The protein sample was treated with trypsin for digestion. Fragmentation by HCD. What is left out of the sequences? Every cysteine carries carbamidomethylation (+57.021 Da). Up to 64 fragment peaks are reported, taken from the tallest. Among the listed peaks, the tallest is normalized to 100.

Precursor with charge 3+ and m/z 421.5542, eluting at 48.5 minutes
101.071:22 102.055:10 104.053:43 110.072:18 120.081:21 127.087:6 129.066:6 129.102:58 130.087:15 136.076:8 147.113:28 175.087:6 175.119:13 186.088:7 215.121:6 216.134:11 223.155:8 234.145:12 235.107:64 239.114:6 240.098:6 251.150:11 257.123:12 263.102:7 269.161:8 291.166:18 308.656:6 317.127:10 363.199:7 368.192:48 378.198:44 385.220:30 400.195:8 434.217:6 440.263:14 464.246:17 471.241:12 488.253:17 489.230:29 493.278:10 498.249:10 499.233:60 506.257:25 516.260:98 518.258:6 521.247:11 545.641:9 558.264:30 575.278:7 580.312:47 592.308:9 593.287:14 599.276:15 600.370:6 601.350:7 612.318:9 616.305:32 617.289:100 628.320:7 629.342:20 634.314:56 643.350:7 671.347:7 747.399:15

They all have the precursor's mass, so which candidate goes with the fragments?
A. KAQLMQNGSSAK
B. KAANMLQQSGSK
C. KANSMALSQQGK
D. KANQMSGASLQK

Choose B, KAANMLQQSGSK.

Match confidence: secure, 99%
Fragment assignments:
imm(Q): 101.071
imm(M): 104.053
b3-H2O++: 127.087
y1-H2O: 129.102
y1-NH3: 130.087
y1: 147.113
internal AN: 186.088
y2-H2O: 216.134
y2: 234.145
internal QQ: 257.123
y3: 291.166
y6-H2O++: 308.656
internal ANM: 317.127
b4-NH3: 368.192
y4: 378.198
b4: 385.220
y5-NH3: 489.230
b5-H2O: 498.249
b5-NH3: 499.233
y5: 506.257
b5: 516.260
a6: 601.350
b6-NH3: 612.318
y6-H2O: 616.305
y6-NH3: 617.289
b6: 629.342
y6: 634.314
y7: 747.399